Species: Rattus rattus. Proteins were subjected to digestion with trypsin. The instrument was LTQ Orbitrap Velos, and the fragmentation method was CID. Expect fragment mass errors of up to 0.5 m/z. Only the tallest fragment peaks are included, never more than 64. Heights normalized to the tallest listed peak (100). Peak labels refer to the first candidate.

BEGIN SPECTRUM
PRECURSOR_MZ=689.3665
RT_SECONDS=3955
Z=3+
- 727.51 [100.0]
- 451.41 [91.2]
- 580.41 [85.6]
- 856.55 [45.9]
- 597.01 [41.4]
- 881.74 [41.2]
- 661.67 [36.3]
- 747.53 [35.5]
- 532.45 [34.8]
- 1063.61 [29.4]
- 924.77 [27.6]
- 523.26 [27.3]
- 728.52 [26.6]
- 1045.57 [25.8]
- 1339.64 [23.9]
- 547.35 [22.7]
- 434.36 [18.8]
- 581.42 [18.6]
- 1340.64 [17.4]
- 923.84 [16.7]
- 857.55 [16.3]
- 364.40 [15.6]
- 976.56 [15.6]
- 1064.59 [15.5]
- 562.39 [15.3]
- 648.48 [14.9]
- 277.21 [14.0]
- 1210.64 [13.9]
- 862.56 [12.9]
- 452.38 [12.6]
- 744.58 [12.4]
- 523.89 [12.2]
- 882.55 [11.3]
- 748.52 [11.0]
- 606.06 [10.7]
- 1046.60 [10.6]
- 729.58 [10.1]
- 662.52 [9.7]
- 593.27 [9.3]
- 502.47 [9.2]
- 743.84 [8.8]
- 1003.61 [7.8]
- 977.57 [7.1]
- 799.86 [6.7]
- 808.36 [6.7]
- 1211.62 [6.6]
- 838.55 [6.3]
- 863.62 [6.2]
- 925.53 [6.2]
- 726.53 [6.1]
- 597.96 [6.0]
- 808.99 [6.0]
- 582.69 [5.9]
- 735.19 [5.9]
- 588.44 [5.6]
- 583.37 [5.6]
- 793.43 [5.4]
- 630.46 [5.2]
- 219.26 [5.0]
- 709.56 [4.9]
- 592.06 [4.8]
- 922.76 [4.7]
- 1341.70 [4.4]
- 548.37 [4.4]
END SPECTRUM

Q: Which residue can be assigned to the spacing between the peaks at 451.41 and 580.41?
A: Gap: 129.00 | Match: glutamate (E) | Residue mass: 129.04

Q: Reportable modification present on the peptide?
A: Reportable modification: yes; an iTRAQ 8-plex tag on the N-terminus and an iTRAQ 8-plex tag on K12.

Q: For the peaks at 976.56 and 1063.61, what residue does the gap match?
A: The match is serine (S): gap 87.05, residue mass 87.03.

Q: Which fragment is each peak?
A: 451.41 y1, 580.41 y2, 727.51 y3, 364.40 y3^2+, 856.55 y4, 1003.61 y5, 502.47 y5^2+, 547.35 b2, 648.48 b3, 747.53 b4, 862.56 b5, 976.56 b6, 1063.61 b7, 532.45 b7^2+, 1210.64 b8, 606.06 b8^2+, 1339.64 b9, 743.84 b10^2+, 562.39 y2-H2O, 709.56 y3-H2O, 838.55 y4-H2O, 630.46 b3-H2O, 1045.57 b7-H2O, 523.26 b7-H2O^2+, 597.01 b8-H2O^2+, 661.67 b9-H2O^2+, 434.36 b1 or y1-NH3, 452.38 y1 isotope, 548.37 b2 isotope, 581.42 y2 isotope, 728.52 y3 isotope, 748.52 b4 isotope, 857.55 y4 isotope, 863.62 b5 isotope, 977.57 b6 isotope, 1046.60 b7-H2O isotope, 1064.59 b7 isotope, 1211.62 b8 isotope, 1340.64 b9 isotope

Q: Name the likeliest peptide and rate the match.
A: (itraq8)-ELTVDNSFEFEK(itraq8)
P(correct): 0.99
Next best: none in contention

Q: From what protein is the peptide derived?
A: Probable ribosome biogenesis protein RLP24 (Rsl24d1, Q6P6G7, Rattus norvegicus), residues 62 to 73.

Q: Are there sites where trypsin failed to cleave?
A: No site was missed.

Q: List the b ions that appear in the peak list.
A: b2, b3, b4, b5, b6, b7, b8, b9 and b10.

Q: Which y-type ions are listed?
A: y1, y2, y3, y4 and y5.